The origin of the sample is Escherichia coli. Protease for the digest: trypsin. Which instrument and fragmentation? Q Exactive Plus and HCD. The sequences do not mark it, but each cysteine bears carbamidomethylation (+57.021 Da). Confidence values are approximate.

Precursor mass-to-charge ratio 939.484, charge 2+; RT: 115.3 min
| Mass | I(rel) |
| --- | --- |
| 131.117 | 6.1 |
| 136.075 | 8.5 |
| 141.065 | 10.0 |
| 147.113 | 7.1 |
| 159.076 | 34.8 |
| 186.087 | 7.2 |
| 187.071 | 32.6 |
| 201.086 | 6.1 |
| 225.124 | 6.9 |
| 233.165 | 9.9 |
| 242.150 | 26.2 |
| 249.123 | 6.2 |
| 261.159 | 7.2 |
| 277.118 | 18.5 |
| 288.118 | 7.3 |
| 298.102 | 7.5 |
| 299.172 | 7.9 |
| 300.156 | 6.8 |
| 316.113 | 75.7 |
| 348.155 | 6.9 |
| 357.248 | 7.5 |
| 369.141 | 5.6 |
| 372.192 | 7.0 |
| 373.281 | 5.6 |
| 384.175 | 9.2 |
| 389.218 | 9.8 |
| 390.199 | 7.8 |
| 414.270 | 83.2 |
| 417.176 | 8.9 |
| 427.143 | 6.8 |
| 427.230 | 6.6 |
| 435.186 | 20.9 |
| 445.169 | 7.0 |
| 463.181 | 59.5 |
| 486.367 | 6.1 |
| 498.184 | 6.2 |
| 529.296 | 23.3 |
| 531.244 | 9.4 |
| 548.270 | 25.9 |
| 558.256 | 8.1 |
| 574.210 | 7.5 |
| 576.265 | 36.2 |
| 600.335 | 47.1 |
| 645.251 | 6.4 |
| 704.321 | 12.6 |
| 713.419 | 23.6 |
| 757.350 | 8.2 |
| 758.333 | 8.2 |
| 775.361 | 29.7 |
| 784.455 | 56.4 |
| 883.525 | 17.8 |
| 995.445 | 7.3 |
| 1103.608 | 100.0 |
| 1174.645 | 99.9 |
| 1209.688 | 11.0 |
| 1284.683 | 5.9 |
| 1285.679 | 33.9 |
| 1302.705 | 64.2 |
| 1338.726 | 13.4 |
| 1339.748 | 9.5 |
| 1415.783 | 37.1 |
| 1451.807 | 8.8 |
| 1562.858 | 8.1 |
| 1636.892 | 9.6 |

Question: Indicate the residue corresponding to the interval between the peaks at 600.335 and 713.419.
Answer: They sit 113.084 apart, and that matches leucine or isoleucine (L/I) (residue mass 113.084).

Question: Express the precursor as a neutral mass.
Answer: Using (m/z − 1.00728) × 2, the mass is 1876.953 Da.

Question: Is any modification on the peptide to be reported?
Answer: Yes. On the peptide: deamidation on N1.

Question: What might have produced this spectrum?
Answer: {"N(+0.98)AEFLQAYGVAIADGPLK": "high"}

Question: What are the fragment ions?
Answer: immonium Y 136.075; y1 147.113; a2 159.076; b2 187.071; internal AE 201.086; internal FL-CO 233.165; internal LQ 242.150; internal EF-CO 249.123; internal FL 261.159; internal EF 277.118; a3 288.118; b3-H2O 298.102; internal IAD 300.156; b3 316.113; internal AEF 348.155; y3 357.248; internal EFL-H2O 372.192; internal FLQ 389.218; internal EFL 390.199; y4 414.270; a4 435.186; b4-H2O 445.169; b4 463.181; y5 529.296; a5 548.270; b5-H2O 558.256; b5 576.265; y6 600.335; b6 704.321; y7 713.419; b7-H2O 757.350; b7-NH3 758.333; b7 775.361; y8 784.455; y9 883.525; b9 995.445; y11 1103.608; y12 1174.645; y13-H2O 1284.683; y13-NH3 1285.679; y13 1302.705; y14 1415.783; y15 1562.858

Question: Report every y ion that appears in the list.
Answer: y1, y3, y4, y5, y6, y7, y8, y9, y11, y12, y13, y14 and y15.

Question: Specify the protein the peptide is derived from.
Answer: Thiol peroxidase (tpx, P0A864), residues 111 to 128.